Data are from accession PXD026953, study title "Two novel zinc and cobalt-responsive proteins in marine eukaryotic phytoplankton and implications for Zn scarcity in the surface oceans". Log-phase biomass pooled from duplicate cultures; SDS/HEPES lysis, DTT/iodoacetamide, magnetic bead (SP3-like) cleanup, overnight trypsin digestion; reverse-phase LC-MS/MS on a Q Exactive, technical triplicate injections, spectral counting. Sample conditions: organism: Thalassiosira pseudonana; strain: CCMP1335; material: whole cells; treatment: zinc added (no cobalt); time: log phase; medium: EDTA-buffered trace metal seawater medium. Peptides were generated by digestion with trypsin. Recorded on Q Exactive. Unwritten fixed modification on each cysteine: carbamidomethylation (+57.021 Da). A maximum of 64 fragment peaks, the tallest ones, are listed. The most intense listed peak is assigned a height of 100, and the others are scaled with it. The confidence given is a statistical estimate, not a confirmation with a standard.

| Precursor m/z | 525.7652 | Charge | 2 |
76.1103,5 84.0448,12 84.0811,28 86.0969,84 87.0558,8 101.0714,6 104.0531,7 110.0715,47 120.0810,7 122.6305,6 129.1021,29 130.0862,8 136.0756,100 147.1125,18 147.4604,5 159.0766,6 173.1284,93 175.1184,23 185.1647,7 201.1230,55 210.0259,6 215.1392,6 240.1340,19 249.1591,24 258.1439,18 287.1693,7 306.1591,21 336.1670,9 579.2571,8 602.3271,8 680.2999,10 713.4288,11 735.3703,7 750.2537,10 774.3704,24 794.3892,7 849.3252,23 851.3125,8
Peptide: GTVITSADMR
Est. probability: 99%
Elemental formula: C42H75N13O16S
Monoisotopic mass: 1049.5175 Da
Intensity explained: 25%
Cleavages seen: 6 of 9
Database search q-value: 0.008
Protein match: Plastid lipid-associated protein/fibrillin conserved domain-containing protein (THAPSDRAFT_1219, B8BQA8)
Residues whose order the peaks leave open: G1-T2, S6-D8
Assigned peaks:
76.1103,5(n/a) 84.0448,12(n/a) 84.0811,28(n/a) 86.0969,84(Imm-L/I) 87.0558,8(n/a) 101.0714,6(n/a) 104.0531,7(Imm-M) 110.0715,47(n/a) 120.0810,7(n/a) 122.6305,6(n/a) 129.1021,29(n/a) 130.0862,8(n/a) 136.0756,100(n/a) 147.1125,18(n/a) 147.4604,5(n/a) 159.0766,6(b2) 173.1284,93(n/a) 175.1184,23(y1) 185.1647,7(n/a) 201.1230,55(n/a) 210.0259,6(n/a) 215.1392,6(n/a) 240.1340,19(b3-H2O) 249.1591,24(n/a) 258.1439,18(b3) 287.1693,7(n/a) 306.1591,21(y2) 336.1670,9(n/a) 579.2571,8(y5) 602.3271,8(n/a) 680.2999,10(y6) 713.4288,11(n/a) 735.3703,7(n/a) 750.2537,10(n/a) 774.3704,24(n/a) 794.3892,7(n/a) 849.3252,23(n/a) 851.3125,8(n/a)